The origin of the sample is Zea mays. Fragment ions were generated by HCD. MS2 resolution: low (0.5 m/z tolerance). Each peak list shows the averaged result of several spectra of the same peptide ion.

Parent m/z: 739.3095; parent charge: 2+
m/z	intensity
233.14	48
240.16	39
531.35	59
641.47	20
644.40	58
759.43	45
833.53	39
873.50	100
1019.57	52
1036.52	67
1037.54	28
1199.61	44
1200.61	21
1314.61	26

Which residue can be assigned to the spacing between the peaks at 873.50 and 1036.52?
The peaks are 163.02 apart, matching tyrosine (Y) with residue mass 163.06.

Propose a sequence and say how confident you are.
YDYYNDLGDPDK
Est. probability: 0.99
Runners-up: n/a

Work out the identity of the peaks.
531.35 y5+
644.40 y6+
759.43 y7+
873.50 y8+
1036.52 y9+
1037.54 y9+ 13C
1199.61 y10+
1200.61 y10+ 13C
1314.61 y11+

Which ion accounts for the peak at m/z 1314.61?
The m/z 1314.61 peak is y11+, meaning the last 11 residues (DYYNDLGDPDK), charge 1+.

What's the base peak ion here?
Identity of m/z 873.50: y8+ - the last 8 residues (NDLGDPDK), charge 1+.

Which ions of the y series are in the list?
y5, y6, y7, y8, y9, y10 and y11.